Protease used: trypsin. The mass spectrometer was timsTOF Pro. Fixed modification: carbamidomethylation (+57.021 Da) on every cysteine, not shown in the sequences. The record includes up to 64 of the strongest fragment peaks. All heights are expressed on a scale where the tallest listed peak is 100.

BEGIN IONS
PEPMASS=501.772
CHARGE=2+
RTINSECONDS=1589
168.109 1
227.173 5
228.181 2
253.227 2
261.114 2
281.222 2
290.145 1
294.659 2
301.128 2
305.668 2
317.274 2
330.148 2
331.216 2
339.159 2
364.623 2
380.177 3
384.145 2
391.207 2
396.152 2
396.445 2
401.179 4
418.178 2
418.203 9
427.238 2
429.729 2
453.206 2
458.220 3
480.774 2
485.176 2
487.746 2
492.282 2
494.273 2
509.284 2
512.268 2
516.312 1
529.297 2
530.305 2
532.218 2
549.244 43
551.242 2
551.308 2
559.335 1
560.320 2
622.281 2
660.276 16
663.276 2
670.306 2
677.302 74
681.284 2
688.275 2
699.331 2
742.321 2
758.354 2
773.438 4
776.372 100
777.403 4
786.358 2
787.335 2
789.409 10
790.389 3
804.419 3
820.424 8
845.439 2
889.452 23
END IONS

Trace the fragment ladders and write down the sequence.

The neutral mass of the precursor (m/z 501.772, 2+) is 1001.529 Da.

Reading from the C-terminal end, the y series starts at water plus a proton (19.018):
y2 290.145: +271.127 = tentatively D + R, order unknown
y3 418.203: +128.058 = Q
y4 549.244: +131.041 = M
y5 677.302: +128.058 = Q
y6 776.372: +99.070 = V
y7 889.452: +113.080 = L/I
Going from the last y ion to the whole peptide (MH+): 113.08 = L/I

Together the steps give LLVQMQ<271.127>, with each open stretch written as its mass. I and L are not distinguished.

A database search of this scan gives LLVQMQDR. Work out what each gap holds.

- DR: calculated 271.128, observed 271.127
Total: 1001.533 Da calculated, 1001.529 Da from the precursor.

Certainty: very high, 99%
Assignments: b2 227.173, y2 290.145, y5-H2O 2+ 330.148, y5 2+ 339.159, y6-NH3 2+ 380.177, y3-NH3 401.179, y3 418.203, y4-NH3 532.218, y4 549.244, y5-NH3 660.276, y5 677.302, y6-H2O 758.354, y6 776.372, y7 889.452